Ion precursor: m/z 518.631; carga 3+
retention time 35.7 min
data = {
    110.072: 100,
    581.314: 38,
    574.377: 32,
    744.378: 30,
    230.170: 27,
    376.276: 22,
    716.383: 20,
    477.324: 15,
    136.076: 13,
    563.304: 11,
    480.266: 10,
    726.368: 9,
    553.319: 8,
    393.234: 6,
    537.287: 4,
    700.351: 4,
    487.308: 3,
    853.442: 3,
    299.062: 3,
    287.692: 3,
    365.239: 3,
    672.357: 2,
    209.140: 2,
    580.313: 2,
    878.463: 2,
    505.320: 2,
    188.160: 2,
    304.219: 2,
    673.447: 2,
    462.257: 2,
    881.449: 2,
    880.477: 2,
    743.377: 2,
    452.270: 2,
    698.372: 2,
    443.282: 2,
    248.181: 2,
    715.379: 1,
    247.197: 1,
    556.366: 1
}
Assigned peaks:
* 376.276 = y1 +K(+229.16)
* 477.324 = y2 +T
* 574.377 = y3 +P
* 287.692 = y3^2
* 673.447 = y4 +V
* 393.234 = b1 +(+229.16)-Y
* 480.266 = b2 +S
* 581.314 = b3 +T
* 744.378 = b4 +Y
* 556.366 = y3-H2O
* 462.257 = b2-H2O
* 563.304 = b3-H2O
* 726.368 = b4-H2O
* 365.239 = a1
* 452.270 = a2
* 553.319 = a3
* 716.383 = a4
* 110.072 = immonium H
* 136.076 = immonium Y
* 230.170 = whole tag
Putative IDs:
* (+229.16)-YSTYHVPTK(+229.16) [secure]
PTMs: a TMT 6/10/11-plex tag on the N-terminus and a TMT 6/10/11-plex tag on K9
Calculated monoisotopic mass: 1552.8655 Da
Share of listed intensity explained: 89%
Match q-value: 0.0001
Protein's organism: Mus musculus
Neutral mass: 1552.871 Da
Order taken from the database: none

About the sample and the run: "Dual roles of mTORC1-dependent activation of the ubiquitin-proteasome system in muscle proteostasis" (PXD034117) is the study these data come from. The sample was sourced from Mus musculus. Recorded for this sample: material: skeletal muscle. Cleaved with trypsin. The measurements were made on Q Exactive HF.